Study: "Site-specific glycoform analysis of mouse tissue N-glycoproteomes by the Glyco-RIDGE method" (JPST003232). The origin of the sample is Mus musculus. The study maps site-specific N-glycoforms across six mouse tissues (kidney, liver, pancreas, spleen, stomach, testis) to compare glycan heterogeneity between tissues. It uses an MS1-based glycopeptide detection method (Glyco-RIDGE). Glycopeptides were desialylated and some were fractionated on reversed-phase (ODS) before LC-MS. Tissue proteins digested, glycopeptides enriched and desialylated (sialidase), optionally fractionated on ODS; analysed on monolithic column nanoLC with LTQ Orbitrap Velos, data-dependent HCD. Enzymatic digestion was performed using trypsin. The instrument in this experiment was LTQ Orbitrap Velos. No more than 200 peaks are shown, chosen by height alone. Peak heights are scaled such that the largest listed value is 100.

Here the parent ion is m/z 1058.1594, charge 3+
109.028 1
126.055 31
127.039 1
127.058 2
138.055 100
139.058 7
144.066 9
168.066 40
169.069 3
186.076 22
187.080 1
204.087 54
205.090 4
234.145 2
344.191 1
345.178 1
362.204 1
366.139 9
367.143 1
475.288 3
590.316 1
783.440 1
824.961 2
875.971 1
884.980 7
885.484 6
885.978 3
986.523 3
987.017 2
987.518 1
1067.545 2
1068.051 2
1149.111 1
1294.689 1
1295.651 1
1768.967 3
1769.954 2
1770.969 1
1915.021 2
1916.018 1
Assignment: LHRLN(+1606.59)ASIADLQSK (0.90)
Elemental formula: C129H218N26O65
Calculated monoisotopic mass: 3171.4552 Da
Intensity explained: 87%
Bonds covered: 3 of 13
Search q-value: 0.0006
Order taken from the database: L1-D10, S13-K14
Explained peaks: HexNAc fragment oxonium 138.055; HexNAc fragment oxonium 13C 139.058; HexNAc fragment oxonium 144.066; HexNAc-2H2O oxonium 168.066; HexNAc-2H2O oxonium 13C 169.069; HexNAc-H2O oxonium 186.076; HexNAc-H2O oxonium 13C 187.080; HexNAc oxonium 204.087; HexNAc oxonium 13C 205.090; y2 234.145; y3-H2O 344.191; y3-NH3 345.178; y3 362.204; HexHexNAc oxonium 366.139; HexHexNAc oxonium 13C 367.143; y4 475.288; Y0²⁺ 783.440; Y1²⁺ 884.980; Y1²⁺ 13C 885.484; Y1²⁺ 13C2 885.978; Y2²⁺ 986.523; Y2²⁺ 13C 987.017; Y2²⁺ 13C2 987.518; Y3²⁺ 1067.545; Y3²⁺ 13C 1068.051; Y1 1768.967; Y1+Fuc 1915.021; Y1+Fuc 13C 1916.018